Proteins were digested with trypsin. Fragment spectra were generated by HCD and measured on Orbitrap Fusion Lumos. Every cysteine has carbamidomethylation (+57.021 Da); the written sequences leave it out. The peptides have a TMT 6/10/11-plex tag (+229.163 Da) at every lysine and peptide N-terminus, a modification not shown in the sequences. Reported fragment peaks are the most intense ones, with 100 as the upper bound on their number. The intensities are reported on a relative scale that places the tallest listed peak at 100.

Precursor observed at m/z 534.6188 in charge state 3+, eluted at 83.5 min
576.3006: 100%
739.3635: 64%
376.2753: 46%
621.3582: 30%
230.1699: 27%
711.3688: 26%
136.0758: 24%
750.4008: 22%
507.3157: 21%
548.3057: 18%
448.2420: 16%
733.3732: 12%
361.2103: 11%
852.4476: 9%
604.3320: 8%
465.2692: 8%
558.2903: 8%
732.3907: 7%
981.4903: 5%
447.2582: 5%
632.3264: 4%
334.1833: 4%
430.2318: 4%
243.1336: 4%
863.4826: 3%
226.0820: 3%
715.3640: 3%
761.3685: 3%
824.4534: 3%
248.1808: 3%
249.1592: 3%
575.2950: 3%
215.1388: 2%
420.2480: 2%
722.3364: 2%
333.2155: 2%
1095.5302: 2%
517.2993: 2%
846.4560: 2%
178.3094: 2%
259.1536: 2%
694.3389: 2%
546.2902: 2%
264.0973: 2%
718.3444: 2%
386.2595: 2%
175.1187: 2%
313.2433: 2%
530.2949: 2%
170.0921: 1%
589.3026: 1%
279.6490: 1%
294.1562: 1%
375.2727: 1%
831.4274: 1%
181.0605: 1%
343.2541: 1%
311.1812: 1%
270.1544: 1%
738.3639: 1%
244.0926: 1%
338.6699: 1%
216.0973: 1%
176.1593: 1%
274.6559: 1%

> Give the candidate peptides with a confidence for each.
#1 MSQYLENMK - confident

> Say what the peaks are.
136.0758 [Imm-Y], 215.1388 [internal-LE-CO], 216.0973 [internal-SQ], 226.0820 [internal-EN-H2O], 230.1699 [whole tag], 243.1336 [internal-LE], 244.0926 [internal-EN], 311.1812 [y3++], 333.2155 [a1], 361.2103 [b1], 376.2753 [y1], 420.2480 [a2], 430.2318 [b2-H2O], 448.2420 [b2], 507.3157 [y2], 548.3057 [a3], 558.2903 [b3-H2O], 576.3006 [b3], 604.3320 [y3-NH3], 621.3582 [y3], 711.3688 [a4], 722.3364 [b4-NH3], 732.3907 [y4-H2O], 733.3732 [y4-NH3], 739.3635 [b4], 750.4008 [y4], 824.4534 [a5], 846.4560 [y5-NH3], 852.4476 [b5], 863.4826 [y5], 981.4903 [b6], 1095.5302 [b7]